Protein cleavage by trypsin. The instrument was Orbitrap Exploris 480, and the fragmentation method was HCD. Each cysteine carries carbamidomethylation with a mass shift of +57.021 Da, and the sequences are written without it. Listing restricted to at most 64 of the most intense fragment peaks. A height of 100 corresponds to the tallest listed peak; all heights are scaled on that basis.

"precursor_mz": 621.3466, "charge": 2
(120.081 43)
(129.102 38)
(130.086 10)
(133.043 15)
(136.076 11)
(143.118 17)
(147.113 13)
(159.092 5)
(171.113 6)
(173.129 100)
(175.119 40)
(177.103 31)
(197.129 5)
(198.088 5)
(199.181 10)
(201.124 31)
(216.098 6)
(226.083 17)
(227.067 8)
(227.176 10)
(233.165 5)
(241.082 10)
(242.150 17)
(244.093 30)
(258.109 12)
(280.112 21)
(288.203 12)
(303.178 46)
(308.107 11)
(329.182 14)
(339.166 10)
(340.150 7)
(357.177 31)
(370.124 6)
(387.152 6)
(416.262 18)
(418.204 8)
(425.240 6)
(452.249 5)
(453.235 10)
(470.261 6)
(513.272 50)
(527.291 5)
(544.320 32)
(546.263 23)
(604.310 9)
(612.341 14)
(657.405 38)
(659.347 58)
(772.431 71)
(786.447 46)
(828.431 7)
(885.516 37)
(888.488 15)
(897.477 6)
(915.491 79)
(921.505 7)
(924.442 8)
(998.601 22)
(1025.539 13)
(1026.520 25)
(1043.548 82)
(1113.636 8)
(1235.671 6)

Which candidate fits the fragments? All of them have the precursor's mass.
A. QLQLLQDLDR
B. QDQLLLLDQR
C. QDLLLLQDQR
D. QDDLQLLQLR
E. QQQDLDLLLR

QDLLLLQDQR, listed as C.

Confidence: almost certain
Assigned peaks: y1 at 175.119; a2 at 216.098; b2-H2O at 226.083; b2-NH3 at 227.067; b2 at 244.093; y2 at 303.178; a3 at 329.182; b3-H2O at 339.166; b3-NH3 at 340.150; b3 at 357.177; y3 at 418.204; b4-H2O at 452.249; b4-NH3 at 453.235; b4 at 470.261; y4 at 546.263; precursor-H2O++ at 612.341; y5 at 659.347; y6 at 772.431; y7 at 885.516; b8-H2O at 921.505; y8 at 998.601; y9 at 1113.636
Likely co-fragmented peptide: SIQEELQQLR, 2+, precursor 622.34. Ions: b2 at 201.124; y2 at 288.203; y3 at 416.262; y4 at 544.320; y5 at 657.405; y6 at 786.447; y7 at 915.491; y8 at 1043.548